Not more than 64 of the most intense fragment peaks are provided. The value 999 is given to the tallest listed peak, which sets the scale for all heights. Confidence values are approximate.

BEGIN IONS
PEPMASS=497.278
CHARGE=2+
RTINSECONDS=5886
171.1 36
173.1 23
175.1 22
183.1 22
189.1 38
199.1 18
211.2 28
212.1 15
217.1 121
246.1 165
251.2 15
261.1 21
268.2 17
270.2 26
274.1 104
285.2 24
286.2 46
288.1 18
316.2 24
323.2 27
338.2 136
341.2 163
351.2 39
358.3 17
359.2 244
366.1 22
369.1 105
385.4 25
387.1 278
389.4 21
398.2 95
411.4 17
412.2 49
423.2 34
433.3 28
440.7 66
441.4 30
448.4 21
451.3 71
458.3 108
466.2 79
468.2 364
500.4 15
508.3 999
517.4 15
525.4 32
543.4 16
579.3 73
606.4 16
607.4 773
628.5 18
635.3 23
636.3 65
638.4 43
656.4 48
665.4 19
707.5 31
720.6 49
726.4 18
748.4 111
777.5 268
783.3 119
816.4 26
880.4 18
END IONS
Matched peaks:
| m/z | ion |
|---|---|
| 175.1 | y1 |
| 338.2 | y2 |
| 451.3 | y3 |
| 508.3 | y4 |
| 607.4 | y5 |
| 720.6 | y6 |
| 777.5 | y7 |
| 389.4 | y7 2+ |
| 217.1 | b2 |
| 274.1 | b3 |
| 387.1 | b4 |
| 656.4 | b7 |
| 433.3 | y3-H2O |
| 199.1 | b2-H2O |
| 369.1 | b4-H2O |
| 468.2 | b5-H2O |
| 525.4 | b6-H2O |
| 638.4 | b7-H2O |
| 189.1 | a2 |
| 246.1 | a3 |
| 359.2 | a4 |
| 458.3 | a5 |
Candidate: TDGLVGLYR, very strong, 99%
Molecular formula: C44H72N12O14 | Matched intensity: 72% | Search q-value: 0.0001 | Precursor neutral mass: 992.541 Da | Order taken from the database: T1-D2

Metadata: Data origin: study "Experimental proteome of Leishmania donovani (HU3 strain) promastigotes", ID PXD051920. Sampled organism(s): Leishmania donovani. The sample: strain: HU3; material: promastigote cells; time: mid-logarithmic growth phase; medium: RPMI with 10% fetal bovine serum and hemin. The enzyme used for digestion was trypsin. Spectra were acquired on LTQ Orbitrap Velos. Fragment masses are of low resolution, good to about 0.5 m/z.